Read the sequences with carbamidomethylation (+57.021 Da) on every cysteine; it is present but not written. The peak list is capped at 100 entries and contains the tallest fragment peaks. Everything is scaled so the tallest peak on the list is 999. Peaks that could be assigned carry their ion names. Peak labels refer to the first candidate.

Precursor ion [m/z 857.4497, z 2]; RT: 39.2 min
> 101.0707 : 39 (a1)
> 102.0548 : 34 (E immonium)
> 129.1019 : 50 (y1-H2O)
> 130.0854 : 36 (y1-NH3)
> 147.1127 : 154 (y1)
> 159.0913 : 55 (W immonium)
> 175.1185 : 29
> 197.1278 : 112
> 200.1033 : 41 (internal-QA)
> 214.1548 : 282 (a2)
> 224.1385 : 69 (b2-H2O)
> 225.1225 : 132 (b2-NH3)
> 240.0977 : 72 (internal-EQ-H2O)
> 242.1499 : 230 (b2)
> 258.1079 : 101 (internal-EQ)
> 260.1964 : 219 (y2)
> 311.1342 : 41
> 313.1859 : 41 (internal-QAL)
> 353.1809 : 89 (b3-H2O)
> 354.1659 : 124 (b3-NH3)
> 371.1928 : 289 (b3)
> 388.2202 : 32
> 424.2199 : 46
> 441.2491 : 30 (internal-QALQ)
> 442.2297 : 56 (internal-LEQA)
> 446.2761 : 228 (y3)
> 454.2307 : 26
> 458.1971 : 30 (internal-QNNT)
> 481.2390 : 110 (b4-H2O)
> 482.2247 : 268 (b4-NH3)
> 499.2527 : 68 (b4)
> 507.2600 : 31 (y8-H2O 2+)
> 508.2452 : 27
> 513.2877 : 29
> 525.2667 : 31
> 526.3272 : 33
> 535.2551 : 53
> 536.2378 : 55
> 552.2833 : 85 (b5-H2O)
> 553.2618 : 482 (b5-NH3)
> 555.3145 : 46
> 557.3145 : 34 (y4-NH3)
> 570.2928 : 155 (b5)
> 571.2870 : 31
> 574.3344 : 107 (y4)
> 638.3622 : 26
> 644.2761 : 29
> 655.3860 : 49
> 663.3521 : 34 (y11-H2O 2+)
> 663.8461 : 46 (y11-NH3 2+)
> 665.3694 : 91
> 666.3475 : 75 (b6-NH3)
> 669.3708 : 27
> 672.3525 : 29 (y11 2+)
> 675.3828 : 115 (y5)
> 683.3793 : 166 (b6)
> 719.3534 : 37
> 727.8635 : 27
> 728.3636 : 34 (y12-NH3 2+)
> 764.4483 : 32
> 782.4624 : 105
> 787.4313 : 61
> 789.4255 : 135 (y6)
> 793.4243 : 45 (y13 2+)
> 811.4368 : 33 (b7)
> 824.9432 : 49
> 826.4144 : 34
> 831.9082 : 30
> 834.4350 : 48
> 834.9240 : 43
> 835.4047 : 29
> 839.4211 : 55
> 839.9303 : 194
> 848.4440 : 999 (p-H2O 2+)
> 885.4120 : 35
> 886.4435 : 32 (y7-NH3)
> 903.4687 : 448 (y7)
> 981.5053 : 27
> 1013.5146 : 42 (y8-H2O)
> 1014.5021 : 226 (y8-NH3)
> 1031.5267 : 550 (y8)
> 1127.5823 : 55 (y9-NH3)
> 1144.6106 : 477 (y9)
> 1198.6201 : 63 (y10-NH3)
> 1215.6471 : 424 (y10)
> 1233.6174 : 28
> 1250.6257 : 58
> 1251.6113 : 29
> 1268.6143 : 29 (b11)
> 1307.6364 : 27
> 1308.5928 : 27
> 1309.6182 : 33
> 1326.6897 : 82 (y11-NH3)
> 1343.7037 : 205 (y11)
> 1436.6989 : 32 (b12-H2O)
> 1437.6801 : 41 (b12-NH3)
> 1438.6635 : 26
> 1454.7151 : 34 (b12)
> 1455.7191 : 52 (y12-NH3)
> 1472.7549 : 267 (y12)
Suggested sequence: QLEQALQNNTQWLK [almost certain, 99%]
Elemental formula: C75H120N22O24 | Calculated mass: 1712.8846 Da | Mass error: +0.2 ppm | Explained intensity: 82%

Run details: Conditions of this sample: run type: standard. Acquired with HCD fragmentation. The peptides are synthetic standards.